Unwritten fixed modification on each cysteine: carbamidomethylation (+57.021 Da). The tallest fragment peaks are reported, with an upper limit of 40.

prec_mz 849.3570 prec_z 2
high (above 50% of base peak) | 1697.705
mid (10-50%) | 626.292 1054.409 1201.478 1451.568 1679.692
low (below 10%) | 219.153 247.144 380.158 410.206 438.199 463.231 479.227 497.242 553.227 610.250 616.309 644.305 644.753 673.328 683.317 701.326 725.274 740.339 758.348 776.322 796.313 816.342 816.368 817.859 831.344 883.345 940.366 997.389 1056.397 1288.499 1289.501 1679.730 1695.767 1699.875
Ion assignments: 438.199 (y4), 553.227 (y5 +N(deam)), 610.250 (y6 +G), 725.274 (y7 +D), 796.313 (y8 +A), 883.345 (y9 +S), 940.366 (y10 +G), 997.389 (y11 +G), 1054.409 (y12 +G), 1201.478 (y13 +F), 1288.499 (y14 +S), 644.753 (y14++), 1451.568 (y15 +Y), 247.144 (b2 +FV), 410.206 (b3 +Y), 497.242 (b4 +S), 644.305 (b5 +F), 701.326 (b6 +G), 758.348 (b7 +G), 479.227 (b4-H2O), 626.292 (b5-H2O), 683.317 (b6-H2O), 740.339 (b7-H2O), 616.309 (a5), 673.328 (a6), 1697.705 (precursor)
Peptide call: FVYSFGGGSADGN(deam)GSM(ox)K
Match confidence: high, 99%
Modifications: deamidation on N13 and oxidation on M16; Chemical formula: C73H104N18O27S; Theoretical neutral mass: 1696.7039 Da; Precursor mass error: -2.6 ppm; Explained intensity: 85%; Protein match: Pyruvate, phosphate dikinase (Amuc_1974, B2UNS1); Protein positions: 15-31; Organism: Akkermansia muciniphila; Observed mass: 1696.699 Da; Order not shown by the fragments: F1-V2, G14-K17

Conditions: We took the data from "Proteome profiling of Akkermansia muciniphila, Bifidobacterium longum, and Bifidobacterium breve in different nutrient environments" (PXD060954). Sample: Akkermansia muciniphila ATCC BAA-835. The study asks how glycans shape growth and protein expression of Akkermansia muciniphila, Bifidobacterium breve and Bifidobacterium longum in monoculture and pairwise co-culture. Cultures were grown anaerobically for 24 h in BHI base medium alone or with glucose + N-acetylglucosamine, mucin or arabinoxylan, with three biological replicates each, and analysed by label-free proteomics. Sample conditions: strain: ATCC BAA-835; treatment: monoculture; medium: BHI base medium; material: cell pellet; time: 24 h. The protease used was trypsin. Which instrument? timsTOF Pro.